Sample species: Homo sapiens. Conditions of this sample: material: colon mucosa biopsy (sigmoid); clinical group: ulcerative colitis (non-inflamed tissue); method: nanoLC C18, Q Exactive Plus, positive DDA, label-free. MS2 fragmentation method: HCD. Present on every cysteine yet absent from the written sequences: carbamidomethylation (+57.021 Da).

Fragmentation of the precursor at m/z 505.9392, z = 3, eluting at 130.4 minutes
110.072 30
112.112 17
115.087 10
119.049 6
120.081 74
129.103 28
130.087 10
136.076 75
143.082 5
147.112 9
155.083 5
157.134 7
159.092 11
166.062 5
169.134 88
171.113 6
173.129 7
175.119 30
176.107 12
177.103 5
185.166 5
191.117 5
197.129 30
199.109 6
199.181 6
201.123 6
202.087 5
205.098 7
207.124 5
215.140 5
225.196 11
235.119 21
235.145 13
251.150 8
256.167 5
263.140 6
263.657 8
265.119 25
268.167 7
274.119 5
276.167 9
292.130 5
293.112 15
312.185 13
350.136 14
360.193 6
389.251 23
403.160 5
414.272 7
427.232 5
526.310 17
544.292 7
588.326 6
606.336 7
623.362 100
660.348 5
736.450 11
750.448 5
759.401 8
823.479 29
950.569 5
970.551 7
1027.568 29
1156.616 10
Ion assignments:
m/z 175.119: y1+
m/z 276.167: y2+
m/z 389.251: y3+
m/z 526.310: y4+
m/z 263.657: y4++
m/z 623.362: y5+
m/z 312.185: y5++
m/z 736.450: y6+
m/z 823.479: y7+
m/z 970.551: y8+
m/z 1027.568: y9+
m/z 1156.616: y10+
m/z 660.348: y11++
m/z 197.129: b2+
m/z 360.193: b3+
m/z 606.336: y5-NH3+
m/z 169.134: a2+
m/z 173.129: int. SL-CO
m/z 177.103: int. GF-CO
m/z 201.123: int. SL
m/z 205.098: int. GF
m/z 207.124: int. PH-CO
m/z 215.140: int. LT
m/z 235.119: int. PH
m/z 235.145: int. VY-CO
m/z 251.150: int. HL
m/z 263.140: int. VY
m/z 265.119: int. YE-CO
m/z 274.119: int. GFS-H2O
m/z 292.130: int. GFS
m/z 293.112: int. YE
m/z 350.136: int. YEG
m/z 110.072: Imm-H
m/z 120.081: Imm-F
m/z 136.076: Imm-Y
Sequences that fit:
* PVYEGFSLPHLTR (99%)
Mods: none | Elemental formula: C71H106N18O19 | Mass error: +5.0 ppm | Explained intensity: 77% | Protein match: Actin-related protein 2 (ACTR2, P61160) | Location: 168-180 | Measured neutral mass: 1514.796 Da | Residues whose order the peaks leave open: P1-V2